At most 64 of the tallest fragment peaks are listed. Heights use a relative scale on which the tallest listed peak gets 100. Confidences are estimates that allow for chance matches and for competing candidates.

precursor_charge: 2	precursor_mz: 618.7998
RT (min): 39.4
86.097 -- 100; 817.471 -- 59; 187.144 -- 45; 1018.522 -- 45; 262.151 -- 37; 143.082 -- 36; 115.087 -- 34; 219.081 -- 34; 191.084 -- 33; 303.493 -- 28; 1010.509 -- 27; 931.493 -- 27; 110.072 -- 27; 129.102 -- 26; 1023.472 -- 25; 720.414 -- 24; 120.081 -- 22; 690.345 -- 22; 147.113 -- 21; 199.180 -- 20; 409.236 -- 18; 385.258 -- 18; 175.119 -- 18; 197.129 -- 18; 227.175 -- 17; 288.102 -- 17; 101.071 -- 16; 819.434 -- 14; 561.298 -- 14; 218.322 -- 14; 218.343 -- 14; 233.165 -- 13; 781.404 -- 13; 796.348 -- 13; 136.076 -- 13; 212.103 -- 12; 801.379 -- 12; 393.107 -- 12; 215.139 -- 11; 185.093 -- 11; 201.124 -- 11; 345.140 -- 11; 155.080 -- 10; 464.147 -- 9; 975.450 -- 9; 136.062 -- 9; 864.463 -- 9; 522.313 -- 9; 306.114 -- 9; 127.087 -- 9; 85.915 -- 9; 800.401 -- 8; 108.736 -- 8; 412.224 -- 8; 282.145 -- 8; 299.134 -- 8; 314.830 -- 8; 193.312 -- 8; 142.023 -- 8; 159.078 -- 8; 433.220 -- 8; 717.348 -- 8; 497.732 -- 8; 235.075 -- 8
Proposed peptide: M(+15.99)ASLQEALDSR (confidence 99%)
Monoisotopic mass: 1235.5816 Da
Explained intensity: 34%
Cleavages seen: 6 of 10
Observed mass: 1235.585 Da
Order not fixed by the main ion series: M1-A2, L4-Q5, A7-D9
Fragment matches:
86.097 -- 100 "L/I immonium"; 817.471 -- 59 "?"; 187.144 -- 45 "?"; 1018.522 -- 45 "y9"; 262.151 -- 37 "y2"; 143.082 -- 36 "?"; 115.087 -- 34 "?"; 219.081 -- 34 "b2"; 191.084 -- 33 "a2"; 303.493 -- 28 "?"; 1010.509 -- 27 "?"; 931.493 -- 27 "y8"; 110.072 -- 27 "?"; 129.102 -- 26 "?"; 1023.472 -- 25 "?"; 720.414 -- 24 "?"; 120.081 -- 22 "?"; 690.345 -- 22 "y6"; 147.113 -- 21 "?"; 199.180 -- 20 "?"; 409.236 -- 18 "?"; 385.258 -- 18 "?"; 175.119 -- 18 "y1"; 197.129 -- 18 "?"; 227.175 -- 17 "?"; 288.102 -- 17 "b3-H2O"; 101.071 -- 16 "Q immonium"; 819.434 -- 14 "?"; 561.298 -- 14 "y5"; 218.322 -- 14 "?"; 218.343 -- 14 "?"; 233.165 -- 13 "?"; 781.404 -- 13 "?"; 796.348 -- 13 "?"; 136.076 -- 13 "?"; 212.103 -- 12 "?"; 801.379 -- 12 "y7-NH3"; 393.107 -- 12 "?"; 215.139 -- 11 "?"; 185.093 -- 11 "?"; 201.124 -- 11 "?"; 345.140 -- 11 "?"; 155.080 -- 10 "?"; 464.147 -- 9 "?"; 975.450 -- 9 "b9"; 136.062 -- 9 "?"; 864.463 -- 9 "?"; 522.313 -- 9 "?"; 306.114 -- 9 "b3"; 127.087 -- 9 "?"; 85.915 -- 9 "?"; 800.401 -- 8 "y7-H2O"; 108.736 -- 8 "?"; 412.224 -- 8 "?"; 282.145 -- 8 "?"; 299.134 -- 8 "?"; 314.830 -- 8 "?"; 193.312 -- 8 "?"; 142.023 -- 8 "?"; 159.078 -- 8 "?"; 433.220 -- 8 "?"; 717.348 -- 8 "?"; 497.732 -- 8 "?"; 235.075 -- 8 "?"

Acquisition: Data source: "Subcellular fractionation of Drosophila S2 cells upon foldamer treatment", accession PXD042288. Source organism: Drosophila melanogaster. Cells were separated with a subcellular protein fractionation kit with an adapted MNase step, then digested by iST with SP3. Peptides were run on nanoLC C18 with a 50-min gradient and DDA on a Q Exactive HF or Orbitrap Exploris 480. Protein cleavage by trypsin. How were the spectra acquired? On Q Exactive HF, using HCD.